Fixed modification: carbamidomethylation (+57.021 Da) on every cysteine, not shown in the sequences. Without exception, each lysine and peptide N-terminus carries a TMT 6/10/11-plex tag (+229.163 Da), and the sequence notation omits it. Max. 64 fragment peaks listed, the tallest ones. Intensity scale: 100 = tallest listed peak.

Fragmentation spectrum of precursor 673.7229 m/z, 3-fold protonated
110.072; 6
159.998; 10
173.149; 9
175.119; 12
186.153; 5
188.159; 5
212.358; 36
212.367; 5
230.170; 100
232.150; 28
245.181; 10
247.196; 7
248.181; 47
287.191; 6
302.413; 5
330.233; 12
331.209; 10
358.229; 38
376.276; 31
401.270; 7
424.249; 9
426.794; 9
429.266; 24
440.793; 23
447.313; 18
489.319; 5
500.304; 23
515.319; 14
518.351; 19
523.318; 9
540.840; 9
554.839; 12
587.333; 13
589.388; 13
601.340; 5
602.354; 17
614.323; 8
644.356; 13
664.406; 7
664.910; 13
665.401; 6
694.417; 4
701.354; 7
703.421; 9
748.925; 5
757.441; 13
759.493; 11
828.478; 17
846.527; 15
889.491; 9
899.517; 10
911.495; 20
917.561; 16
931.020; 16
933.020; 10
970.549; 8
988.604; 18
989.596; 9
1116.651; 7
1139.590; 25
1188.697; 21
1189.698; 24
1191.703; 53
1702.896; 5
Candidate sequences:
1. GHVKPMPLSPGEVGR | 0.99
Molecular formula: C84[13C]8H153N23[15N]2O23S | Precursor mass error: -1.6 ppm | Explained intensity: 32% | Backbone bonds with an ion: 10 of 14 | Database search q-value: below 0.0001 | Observed mass: 2018.147 Da | Residues whose order the peaks leave open: P7-L8, P10-E12, V13-G14
Interpreted peaks: 110.072 immonium H | 175.119 y1 | 230.170 whole tag | 287.191 b1 | 331.209 y3 | 424.249 b2 | 440.793 b4^2 | 489.319 b5^2 | 523.318 b3 | 554.839 b6^2 | 614.323 y6 | 694.417 b9-H2O^2 | 701.354 y7 | 703.421 b9^2 | 748.925 y12^2 | 911.495 y9 | 1139.590 y11 | 1188.697 b7-NH3 | 1189.698 b7-NH3+i
Likely co-fragmented peptide: QAASGLAAAK [z=2] - 376.276 y1 | 429.266 b2 | 447.313 y2 | 500.304 b3 | 518.351 y3 | 587.333 b4 | 589.388 y4 | 644.356 b5 | 757.441 b6 | 759.493 y6 | 828.478 b7 | 846.527 y7 | 899.517 b8 | 917.561 y8 | 970.549 b9 | 988.604 y9

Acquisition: Sample origin: Synechococcus elongatus PCC 7942 = FACHB-805. Sample conditions: strain: PCC 7942; method: TMT labelling, nanoLC-MS/MS Q Exactive HF-X, HCD DDA; mixed conditions: uninduced, 2 h induced, 4 h induced degron system (3 replicates each). Digestion of the proteins employed trypsin.